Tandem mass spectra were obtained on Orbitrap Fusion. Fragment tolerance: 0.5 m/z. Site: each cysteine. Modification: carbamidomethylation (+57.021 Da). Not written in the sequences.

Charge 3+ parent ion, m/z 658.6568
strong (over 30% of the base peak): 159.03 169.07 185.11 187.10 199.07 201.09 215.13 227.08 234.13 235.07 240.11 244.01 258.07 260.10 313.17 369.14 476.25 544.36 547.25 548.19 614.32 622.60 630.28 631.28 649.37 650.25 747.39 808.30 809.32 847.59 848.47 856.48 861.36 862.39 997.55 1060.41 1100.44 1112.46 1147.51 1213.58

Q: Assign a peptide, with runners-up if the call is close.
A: {"MMQEQITDK[Label:13C(6)15N(2)]NSLAYQR[Label:13C(6)15N(4)]": "99%"}

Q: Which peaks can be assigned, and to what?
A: 185.11 [y1 +R[Label:13C(6)15N(4)]], 313.17 [y2 +Q], 476.25 [y3 +Y], 547.25 [y4 +A], 747.39 [y6 +SL], 861.36 [y7 +N], 997.55 [y8 +K[Label:13C(6)15N(2)]], 1112.46 [y9 +D], 1213.58 [y10 +T], 856.48 [y14^2], 614.32 [b10^2], 235.07 [a2], 548.19 [y4 13C]